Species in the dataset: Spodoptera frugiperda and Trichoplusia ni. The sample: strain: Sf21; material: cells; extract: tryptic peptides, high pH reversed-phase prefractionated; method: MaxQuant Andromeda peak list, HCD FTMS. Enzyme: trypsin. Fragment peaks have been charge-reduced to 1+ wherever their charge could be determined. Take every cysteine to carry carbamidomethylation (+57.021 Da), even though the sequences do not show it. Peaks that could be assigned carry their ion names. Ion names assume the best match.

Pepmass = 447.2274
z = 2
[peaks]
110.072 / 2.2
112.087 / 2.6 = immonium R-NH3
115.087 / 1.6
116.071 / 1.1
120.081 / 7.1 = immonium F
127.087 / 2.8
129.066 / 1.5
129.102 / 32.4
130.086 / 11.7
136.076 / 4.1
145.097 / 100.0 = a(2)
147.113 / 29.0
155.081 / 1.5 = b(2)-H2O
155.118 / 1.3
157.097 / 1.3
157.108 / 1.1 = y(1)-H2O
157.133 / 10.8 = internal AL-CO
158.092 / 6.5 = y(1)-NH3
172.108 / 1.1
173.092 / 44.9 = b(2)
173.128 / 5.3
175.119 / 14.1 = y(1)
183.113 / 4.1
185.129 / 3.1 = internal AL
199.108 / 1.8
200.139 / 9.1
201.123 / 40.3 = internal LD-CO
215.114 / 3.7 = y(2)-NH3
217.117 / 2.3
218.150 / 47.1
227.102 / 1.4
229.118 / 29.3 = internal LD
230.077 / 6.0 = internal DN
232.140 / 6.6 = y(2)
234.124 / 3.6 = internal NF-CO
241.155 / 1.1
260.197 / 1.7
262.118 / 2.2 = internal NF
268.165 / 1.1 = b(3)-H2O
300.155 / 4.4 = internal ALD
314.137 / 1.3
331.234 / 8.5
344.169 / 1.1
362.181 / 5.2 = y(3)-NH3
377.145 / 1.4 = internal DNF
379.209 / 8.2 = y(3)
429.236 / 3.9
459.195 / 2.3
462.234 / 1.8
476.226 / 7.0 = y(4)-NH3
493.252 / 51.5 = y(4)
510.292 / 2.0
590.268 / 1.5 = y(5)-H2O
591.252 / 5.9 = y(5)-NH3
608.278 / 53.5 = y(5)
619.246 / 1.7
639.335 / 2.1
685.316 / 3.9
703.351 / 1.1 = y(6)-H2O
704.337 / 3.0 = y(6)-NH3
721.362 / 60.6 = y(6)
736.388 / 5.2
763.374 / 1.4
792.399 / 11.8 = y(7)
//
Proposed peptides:
1. TALDNFGR | 85%
2. TAIDNFGR | 15%
Leucine and isoleucine cannot be told apart here.
Mods: none; Molecular formula: C38H60N12O13; Error: -0.0 ppm; Explained intensity: 71%; Bond coverage: 7 of 7; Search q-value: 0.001; Neutral mass: 892.440 Da; Residues the ladder does not order: none